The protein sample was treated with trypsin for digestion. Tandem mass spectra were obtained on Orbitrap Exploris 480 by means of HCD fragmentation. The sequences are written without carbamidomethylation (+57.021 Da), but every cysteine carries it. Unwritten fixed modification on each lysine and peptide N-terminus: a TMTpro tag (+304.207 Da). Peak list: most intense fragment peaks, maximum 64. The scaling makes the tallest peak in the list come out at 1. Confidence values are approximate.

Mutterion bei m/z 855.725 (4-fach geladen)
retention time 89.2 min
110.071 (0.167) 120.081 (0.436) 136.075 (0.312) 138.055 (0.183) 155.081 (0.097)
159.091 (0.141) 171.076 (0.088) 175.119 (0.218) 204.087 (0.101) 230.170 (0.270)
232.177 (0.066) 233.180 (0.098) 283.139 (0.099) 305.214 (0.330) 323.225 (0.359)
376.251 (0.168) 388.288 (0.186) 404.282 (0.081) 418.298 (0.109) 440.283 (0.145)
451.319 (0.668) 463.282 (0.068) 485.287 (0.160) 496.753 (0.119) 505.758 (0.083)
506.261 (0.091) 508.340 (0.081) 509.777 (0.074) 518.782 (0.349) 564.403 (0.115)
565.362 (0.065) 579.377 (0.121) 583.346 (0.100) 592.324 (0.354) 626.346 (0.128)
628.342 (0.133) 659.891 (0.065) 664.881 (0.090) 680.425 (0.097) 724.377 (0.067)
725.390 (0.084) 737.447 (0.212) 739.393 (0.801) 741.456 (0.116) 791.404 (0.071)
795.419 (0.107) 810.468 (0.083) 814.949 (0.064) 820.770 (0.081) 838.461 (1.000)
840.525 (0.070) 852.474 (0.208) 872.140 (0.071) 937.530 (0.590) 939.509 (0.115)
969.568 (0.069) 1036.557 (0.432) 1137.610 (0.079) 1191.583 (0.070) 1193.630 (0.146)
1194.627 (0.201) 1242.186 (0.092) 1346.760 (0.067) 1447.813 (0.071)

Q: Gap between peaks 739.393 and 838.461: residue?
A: A difference of 99.068 is observed; it matches valine (V), residue mass 99.068.

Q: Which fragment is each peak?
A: y1 = 451.32, y2 = 579.38, y3 = 680.43, y4 = 737.45, y5 = 852.47, y6 = 939.51, y7 = 1036.56, y7^2+ = 518.78, y8 = 1137.61, y18^2+ = 1242.19, b1 = 376.25, b3 = 592.32, b4 = 739.39, b5 = 838.46, b6 = 937.53, y7-H2O^2+ = 509.78, a5 = 810.47, PG internal = 155.08, PGPGK internal = 741.46, PGPGKV internal = 840.53, imm F = 120.08, imm Y = 136.08, tag ion = 305.21

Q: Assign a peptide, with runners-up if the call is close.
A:
- ATDFVVPGPGKVEITYTPSDGTQK (very high)

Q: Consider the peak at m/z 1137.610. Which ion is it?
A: m/z 1137.610 represents y8, namely the last 8 residues (TPSDGTQK), charge 1+.

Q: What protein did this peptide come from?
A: Isocitrate dehydrogenase [NADP] cytoplasmic (IDH1, O75874), residues 141 to 164.

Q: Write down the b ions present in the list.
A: b1, b3, b4, b5 and b6.

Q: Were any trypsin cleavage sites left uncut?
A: missed=1; after K11.